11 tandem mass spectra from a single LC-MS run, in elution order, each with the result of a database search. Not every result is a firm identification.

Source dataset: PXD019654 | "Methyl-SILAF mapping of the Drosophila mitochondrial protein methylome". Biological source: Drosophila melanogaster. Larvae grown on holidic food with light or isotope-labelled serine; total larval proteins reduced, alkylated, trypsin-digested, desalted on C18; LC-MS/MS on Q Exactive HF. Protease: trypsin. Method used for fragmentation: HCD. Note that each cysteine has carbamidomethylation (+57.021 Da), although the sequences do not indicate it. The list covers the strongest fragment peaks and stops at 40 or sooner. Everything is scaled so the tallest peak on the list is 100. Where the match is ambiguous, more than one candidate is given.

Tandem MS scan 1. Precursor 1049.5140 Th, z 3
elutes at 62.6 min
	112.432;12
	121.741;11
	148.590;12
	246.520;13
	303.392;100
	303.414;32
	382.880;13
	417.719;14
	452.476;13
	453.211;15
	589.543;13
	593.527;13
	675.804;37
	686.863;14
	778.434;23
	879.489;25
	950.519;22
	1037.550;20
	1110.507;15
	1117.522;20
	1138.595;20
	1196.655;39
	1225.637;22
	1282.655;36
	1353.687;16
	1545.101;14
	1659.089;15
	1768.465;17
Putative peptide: ASSAATATASSEKGQNASATAGSTSATASTTSLAK isolated at M+1 - 0.55
Explained peaks: 778.43 is y_8, 879.49 is y_9, 950.52 is y_10, 1037.55 is y_11, 1138.60 is y_12, 1225.64 is y_13, 1282.66 is y_14, 1353.69 is y_15

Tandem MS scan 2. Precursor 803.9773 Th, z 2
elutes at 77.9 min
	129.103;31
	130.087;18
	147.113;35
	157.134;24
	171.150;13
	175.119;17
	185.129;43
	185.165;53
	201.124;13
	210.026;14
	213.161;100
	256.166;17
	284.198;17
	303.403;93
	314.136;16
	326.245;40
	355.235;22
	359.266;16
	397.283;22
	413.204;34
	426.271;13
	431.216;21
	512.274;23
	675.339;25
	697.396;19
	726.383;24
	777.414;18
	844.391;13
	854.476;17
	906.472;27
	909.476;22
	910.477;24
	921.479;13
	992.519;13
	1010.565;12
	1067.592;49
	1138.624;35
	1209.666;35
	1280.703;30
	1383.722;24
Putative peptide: IVLAAAGGVKHDDLVK isolated at M+1 - 0.99
Modifications: none | Chemical formula: C72H124N20O21 | Cleavages seen: 10 of 15 | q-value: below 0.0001 | Protein: Mitochondrial-processing peptidase subunit beta (UQCR-C1, Q9VFF0) | Protein positions: 222-237 | Residues whose order the peaks leave open: I1-V2, G8-V9, H11-D13, L14-V15
Explained peaks: 129.10 is y_1-H2O, 130.09 is y_1-NH3, 147.11 is y_1, 157.13 is internal LA-CO, 185.13 is internal LA, 185.17 is a_2, 213.16 is b_2, 256.17 is internal LAA, 284.20 is internal VLA, 326.25 is b_3, 355.24 is internal VLAA, 359.27 is y_3, 397.28 is b_4, 697.40 is y_14++, 726.38 is y_6, 854.48 is y_7, 1010.57 is y_9, 1067.59 is y_10, 1138.62 is y_11, 1209.67 is y_12, 1280.70 is y_13

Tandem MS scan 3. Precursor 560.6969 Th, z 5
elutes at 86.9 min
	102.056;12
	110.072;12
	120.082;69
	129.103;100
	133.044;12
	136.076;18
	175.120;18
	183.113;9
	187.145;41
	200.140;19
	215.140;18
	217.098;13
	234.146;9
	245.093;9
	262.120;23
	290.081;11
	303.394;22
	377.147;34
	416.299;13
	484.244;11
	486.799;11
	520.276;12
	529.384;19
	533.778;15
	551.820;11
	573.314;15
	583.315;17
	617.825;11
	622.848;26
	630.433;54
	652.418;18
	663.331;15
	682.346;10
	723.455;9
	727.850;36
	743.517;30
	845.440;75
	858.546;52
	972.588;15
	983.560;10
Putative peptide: TIMAAHRGEVVCEVVTAKPLDASQSK isolated at M+2 - 0.90
Modifications: only the fixed ones | Chemical formula: C118H201N35O39S2 | Cleavages seen: 11 of 25 | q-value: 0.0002 | Residues whose order the peaks leave open: T1-I2, M3-E9, T16-K18, P19-D21, A22-Q24, S25-K26
Explained peaks: 102.06 is immonium E, 110.07 is immonium H, 129.10 is y_1-H2O, 133.04 is immonium C(cam), 187.15 is a_2, 215.14 is b_2, 234.15 is y_2, 484.24 is b_9++, 520.28 is y_5, 533.78 is b_10++, 573.31 is y_11++, 583.32 is b_11++, 622.85 is y_12++, 663.33 is b_12++, 727.85 is b_13++, 845.44 is y_8

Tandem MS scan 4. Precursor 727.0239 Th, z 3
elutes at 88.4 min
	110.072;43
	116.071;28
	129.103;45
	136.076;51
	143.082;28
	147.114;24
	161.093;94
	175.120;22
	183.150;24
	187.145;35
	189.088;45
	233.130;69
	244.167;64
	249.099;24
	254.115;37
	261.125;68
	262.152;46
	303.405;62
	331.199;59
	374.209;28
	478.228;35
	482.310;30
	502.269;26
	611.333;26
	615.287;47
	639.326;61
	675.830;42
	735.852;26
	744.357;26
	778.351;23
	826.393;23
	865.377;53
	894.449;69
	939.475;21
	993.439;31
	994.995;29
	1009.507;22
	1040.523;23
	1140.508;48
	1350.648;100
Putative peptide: TSPYLQHPIFQSYHSESR isolated at M+2 - 0.99
Modifications: none | Chemical formula: C98H141N27O30 | Cleavages seen: 11 of 17 | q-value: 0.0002 | Protein: Glycine cleavage system P protein (Gldc, Q9VH09) | Protein positions: 492-509 | Residues whose order the peaks leave open: T1-S2, P3-Q6, P8-I9, S15-E16
Explained peaks: 110.07 is immonium H, 136.08 is immonium Y, 161.09 is a_2, 175.12 is y_1, 189.09 is b_2, 233.13 is internal PY-CO, 261.13 is internal PY, 262.15 is y_2, 374.21 is internal PYL, 478.23 is y_4, 502.27 is internal PYLQ, 615.29 is y_5, 639.33 is internal PYLQH, 675.83 is y_11++, 735.85 is y_12-NH3++, 744.36 is y_12++, 778.35 is y_6, 865.38 is y_7, 993.44 is y_8, 995.00 is y_16++, 1140.51 is y_9, 1350.65 is y_11

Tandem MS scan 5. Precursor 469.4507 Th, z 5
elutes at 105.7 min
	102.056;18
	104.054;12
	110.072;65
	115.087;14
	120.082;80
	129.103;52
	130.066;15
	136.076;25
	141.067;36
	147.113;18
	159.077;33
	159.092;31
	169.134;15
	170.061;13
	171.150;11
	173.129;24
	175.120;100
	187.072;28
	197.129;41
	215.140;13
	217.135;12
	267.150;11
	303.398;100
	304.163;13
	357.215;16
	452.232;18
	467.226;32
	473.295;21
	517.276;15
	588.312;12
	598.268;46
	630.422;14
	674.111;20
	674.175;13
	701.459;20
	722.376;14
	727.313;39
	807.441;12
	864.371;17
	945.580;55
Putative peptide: QIVRPVKWEQTLHEMYER isolated at M+1 - 0.90
Modifications: none | Chemical formula: C105H164N30O29S | Cleavages seen: 6 of 17 | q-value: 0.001 | Protein: Probable malonyl-CoA-acyl carrier protein transacylase, mitochondrial (beg, Q8T3L6) | Protein positions: 324-341 | Residues whose order the peaks leave open: Q1-L12
Explained peaks: 102.06 is immonium E, 104.05 is immonium M, 110.07 is immonium H, 136.08 is immonium Y, 159.09 is immonium W, 175.12 is y_1, 304.16 is y_2, 467.23 is y_3, 598.27 is y_4, 727.31 is y_5, 864.37 is y_6

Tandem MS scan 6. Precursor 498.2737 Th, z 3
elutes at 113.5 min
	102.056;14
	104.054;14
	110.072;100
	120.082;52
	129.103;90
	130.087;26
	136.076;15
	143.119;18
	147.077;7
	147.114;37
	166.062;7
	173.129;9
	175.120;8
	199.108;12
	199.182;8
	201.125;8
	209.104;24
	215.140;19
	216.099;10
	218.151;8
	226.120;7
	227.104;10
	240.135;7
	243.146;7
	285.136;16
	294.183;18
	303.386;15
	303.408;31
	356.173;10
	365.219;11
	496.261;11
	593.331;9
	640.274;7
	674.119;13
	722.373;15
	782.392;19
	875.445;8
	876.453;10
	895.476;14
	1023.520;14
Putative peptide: GIPESILGDLHANR isolated at M+1 - 0.55
Explained peaks: 102.06 is immonium E, 110.07 is immonium H, 143.12 is a_2, 175.12 is y_1, 496.26 is y_9-NH3++, 782.39 is y_7, 895.48 is y_8

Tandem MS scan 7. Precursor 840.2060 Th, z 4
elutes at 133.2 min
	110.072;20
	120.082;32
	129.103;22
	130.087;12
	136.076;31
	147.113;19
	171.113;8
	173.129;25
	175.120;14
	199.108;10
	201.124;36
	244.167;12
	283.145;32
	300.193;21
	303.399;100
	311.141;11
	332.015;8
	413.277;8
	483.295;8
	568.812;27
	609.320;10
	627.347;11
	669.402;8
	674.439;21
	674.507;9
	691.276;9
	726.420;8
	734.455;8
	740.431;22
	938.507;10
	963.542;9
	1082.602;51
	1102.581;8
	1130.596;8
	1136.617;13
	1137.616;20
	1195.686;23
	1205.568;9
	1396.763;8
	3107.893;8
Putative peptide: SIVLLHACAHNPTGVDPTLEQWREISALVK isolated at M+3 - 0.55
Explained peaks: 110.07 is immonium H, 129.10 is y_1-H2O, 130.09 is y_1-NH3, 147.11 is y_1, 173.13 is a_2, 201.12 is b_2, 300.19 is b_3, 413.28 is b_4, 734.46 is b_7, 1102.58 is b_10

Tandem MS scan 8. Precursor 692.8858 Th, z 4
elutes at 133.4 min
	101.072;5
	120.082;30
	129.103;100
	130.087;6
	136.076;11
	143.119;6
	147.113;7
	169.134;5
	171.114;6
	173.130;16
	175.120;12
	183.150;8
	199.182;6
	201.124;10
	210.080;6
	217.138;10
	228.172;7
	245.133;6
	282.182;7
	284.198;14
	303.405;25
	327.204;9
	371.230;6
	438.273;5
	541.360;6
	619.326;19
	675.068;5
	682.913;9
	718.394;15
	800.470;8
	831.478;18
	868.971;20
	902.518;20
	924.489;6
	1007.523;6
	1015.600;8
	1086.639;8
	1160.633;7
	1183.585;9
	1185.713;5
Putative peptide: VKGILMLM(+15.99)QPCDHIIEIAFPLRR isolated at M+2 - 0.45; or VKGILM(+15.99)LMQPCDHIIEIAFPLRR isolated at M+2 - 0.45
The site of the modification is ambiguous.
Protein: Glutamate dehydrogenase, mitochondrial (Gdh, P54385) | Protein positions: 93-115
Explained peaks, assuming the first: 101.07 is immonium Q, 120.08 is immonium F, 175.12 is y_1, 228.17 is b_2, 284.20 is internal GIL, 541.36 is y_4, 682.91 is y_11++, 868.97 is y_14++, 902.52 is b_8, 924.49 is y_15-NH3++

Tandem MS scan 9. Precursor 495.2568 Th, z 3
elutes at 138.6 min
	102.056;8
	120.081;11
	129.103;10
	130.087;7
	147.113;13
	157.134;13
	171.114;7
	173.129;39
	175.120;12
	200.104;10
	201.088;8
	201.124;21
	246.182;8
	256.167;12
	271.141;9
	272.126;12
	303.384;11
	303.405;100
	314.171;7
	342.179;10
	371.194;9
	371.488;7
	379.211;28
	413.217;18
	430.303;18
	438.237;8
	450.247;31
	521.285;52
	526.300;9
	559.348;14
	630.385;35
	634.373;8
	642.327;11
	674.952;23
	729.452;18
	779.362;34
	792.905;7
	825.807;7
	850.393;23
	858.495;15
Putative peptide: SLLQEADALAAGFR + a sodium ion in place of a proton (+21.982 Da) (site open) - 0.90
Protein: Medium-chain acyl-CoA ligase ACSF2, mitochondrial (Acsf2, Q9VMR6) | Protein positions: 79-92
Explained peaks: 120.08 is immonium F, 173.13 is a_2, 175.12 is y_1, 200.10 is internal AAG, 201.12 is b_2, 256.17 is internal ALA, 371.19 is internal ADAL, 379.21 is y_3, 450.25 is y_4, 521.29 is y_5, 634.37 is y_6, 642.33 is y_12++, 779.36 is b_7, 850.39 is b_8

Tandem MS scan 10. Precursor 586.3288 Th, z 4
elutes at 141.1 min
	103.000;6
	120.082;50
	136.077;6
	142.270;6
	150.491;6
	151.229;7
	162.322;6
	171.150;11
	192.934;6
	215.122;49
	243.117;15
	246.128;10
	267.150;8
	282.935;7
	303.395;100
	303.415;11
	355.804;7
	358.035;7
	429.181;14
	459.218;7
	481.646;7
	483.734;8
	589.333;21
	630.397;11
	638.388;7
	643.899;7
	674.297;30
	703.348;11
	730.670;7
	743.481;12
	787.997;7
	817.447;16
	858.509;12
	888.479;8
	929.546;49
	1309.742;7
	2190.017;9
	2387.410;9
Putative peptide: CLSKDVPKAVEILADIIQNSK isolated at M+1 - 0.60
Explained peaks: 246.13 is a_2, 459.22 is y_4-NH3, 589.33 is y_5, 703.35 is b_6, 817.45 is y_7, 888.48 is y_8

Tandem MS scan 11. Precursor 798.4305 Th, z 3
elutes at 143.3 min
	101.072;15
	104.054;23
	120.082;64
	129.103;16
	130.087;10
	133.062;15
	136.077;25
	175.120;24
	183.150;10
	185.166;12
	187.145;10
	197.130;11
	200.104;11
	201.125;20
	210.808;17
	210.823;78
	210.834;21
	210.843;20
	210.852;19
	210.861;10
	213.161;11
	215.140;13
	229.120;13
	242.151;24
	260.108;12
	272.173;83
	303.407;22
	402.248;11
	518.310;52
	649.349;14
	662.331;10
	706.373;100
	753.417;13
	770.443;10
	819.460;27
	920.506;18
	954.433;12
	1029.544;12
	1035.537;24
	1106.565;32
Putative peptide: LTTNNLLM(+15.99)QLQADTIGMPVFR isolated at M+1 - 0.85
Modifications: oxidation on M8 | Chemical formula: C104H174N28O32S2 | Cleavages seen: 10 of 20 | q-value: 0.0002 | Protein: glycerol kinase (Gk2, Q961K9) | Protein positions: 446-466 | Residues whose order the peaks leave open: L1-T2, T3-L7, M8-Q11, P18-F20
Explained peaks: 101.07 is immonium Q, 104.05 is immonium M, 120.08 is immonium F, 175.12 is y_1, 187.15 is a_2, 197.13 is b_2-H2O, 200.10 is internal QA, 215.14 is b_2, 242.15 is internal QL, 518.31 is y_4, 649.35 is y_5, 706.37 is y_6, 753.42 is b_7-NH3, 770.44 is b_7, 819.46 is y_7, 920.51 is y_8, 1035.54 is y_9, 1106.57 is y_10